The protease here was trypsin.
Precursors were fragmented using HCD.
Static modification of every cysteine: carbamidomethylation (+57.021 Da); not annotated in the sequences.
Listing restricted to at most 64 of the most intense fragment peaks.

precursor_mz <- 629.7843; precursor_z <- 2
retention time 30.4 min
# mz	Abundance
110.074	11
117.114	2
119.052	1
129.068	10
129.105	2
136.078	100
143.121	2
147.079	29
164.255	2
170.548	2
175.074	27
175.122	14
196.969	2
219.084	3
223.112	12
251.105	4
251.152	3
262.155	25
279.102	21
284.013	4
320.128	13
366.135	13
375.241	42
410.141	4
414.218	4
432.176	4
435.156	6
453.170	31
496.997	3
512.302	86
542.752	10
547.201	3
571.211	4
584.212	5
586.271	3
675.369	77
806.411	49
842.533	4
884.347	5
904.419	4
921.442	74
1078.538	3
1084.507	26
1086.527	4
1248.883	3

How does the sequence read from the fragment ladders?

Precursor neutral mass is 1257.554 Da (m/z 629.7843, charge state 2+).

y series (read from the C-terminus; start 19.018, water plus a proton):
y1 175.122: +156.104 = R
y2 262.155: +87.033 = S
y3 375.241: +113.086 = L/I
y4 512.302: +137.061 = H
y5 675.369: +163.067 = Y
y6 806.411: +131.042 = M
y7 921.442: +115.031 = D
y8 1084.507: +163.065 = Y
Final y -> MH+: 174.05 = perhaps S + S

b series read N-terminus first; origin at a proton (1.007):
b2 175.074: +174.067 = perhaps S + S
b4 453.170: +278.096 = possibly D + Y, or F + M
b5 584.212: +131.042 = M
b7 884.347: +300.135 = possibly H + Y, or N + W
From the last b ion to the whole peptide (MH+ - H2O): 356.20 = a gap, left open

Combined: [gap 174.067]YDMYHLSR. These steps give only the mass of each gap. L is written for L/I.

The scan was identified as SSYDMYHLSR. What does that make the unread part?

174.067 = SS (calculated 174.064)
Total: 1257.545 Da calculated, 1257.554 Da from the precursor.

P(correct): 99%
Fragment assignments:
110.07 Imm-H
136.08 Imm-Y
147.08 a2
175.07 b2
175.12 y1
223.11 int(SY-CO)
251.11 int(SY)
251.15 int(HL)
262.16 y2
279.10 int(YD)
320.13 b3-H2O
366.14 int(SYD)
375.24 y3
414.22 int(YHL)
432.18 int(MYH)
435.16 b4-H2O
453.17 b4
512.30 y4
542.75 y8 2+
584.21 b5
586.27 y9 2+
675.37 y5
806.41 y6
884.35 b7
904.42 y7-NH3
921.44 y7
1084.51 y8